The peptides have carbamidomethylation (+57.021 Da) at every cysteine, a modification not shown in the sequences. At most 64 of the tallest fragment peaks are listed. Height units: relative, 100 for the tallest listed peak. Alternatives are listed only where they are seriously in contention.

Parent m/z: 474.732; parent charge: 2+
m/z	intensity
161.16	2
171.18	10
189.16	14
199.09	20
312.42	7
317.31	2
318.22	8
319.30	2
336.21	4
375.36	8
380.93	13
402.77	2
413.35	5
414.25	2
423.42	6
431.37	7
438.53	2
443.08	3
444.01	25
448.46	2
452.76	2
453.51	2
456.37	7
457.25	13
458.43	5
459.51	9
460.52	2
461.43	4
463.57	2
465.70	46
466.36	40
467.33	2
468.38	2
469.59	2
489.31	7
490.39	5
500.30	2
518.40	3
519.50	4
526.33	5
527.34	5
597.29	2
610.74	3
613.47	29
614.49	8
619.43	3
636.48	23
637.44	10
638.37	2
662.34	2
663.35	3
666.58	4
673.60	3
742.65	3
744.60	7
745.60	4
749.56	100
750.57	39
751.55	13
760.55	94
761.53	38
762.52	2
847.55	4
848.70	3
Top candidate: TSFSIHAW, probability 0.99
Modified residues: none; Formula: C45H61N11O12; Cleavages seen: 7 of 7; Observed mass: 947.449 Da; Stretches of unproven order: none
Annotated peaks: y6 = 760.55; prec-18^2 = 465.70; y6+i = 761.53; y5 = 613.47; b2 = 189.16; y6^2 = 380.93; b2-18 = 171.18; b3-18 = 318.22; y5+i = 614.49; b7 = 744.60; b4 = 423.42; y4 = 526.33; y3 = 413.35; y7 = 847.55; b3 = 336.21; b7+i = 745.60; y6-18 = 742.65; y7+i = 848.70; b6 = 673.60; b5-18 = 518.40

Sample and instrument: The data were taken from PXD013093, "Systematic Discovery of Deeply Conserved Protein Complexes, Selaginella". Taxonomy: Selaginella moellendorffii. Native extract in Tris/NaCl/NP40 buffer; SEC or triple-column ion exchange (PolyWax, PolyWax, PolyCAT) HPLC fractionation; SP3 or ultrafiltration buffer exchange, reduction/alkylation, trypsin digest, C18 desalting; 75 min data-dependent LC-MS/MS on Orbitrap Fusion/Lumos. The digestion used trypsin. Mass spectrometer: Orbitrap Fusion Lumos. Low-resolution MS/MS; allow 0.5 m/z on fragment masses.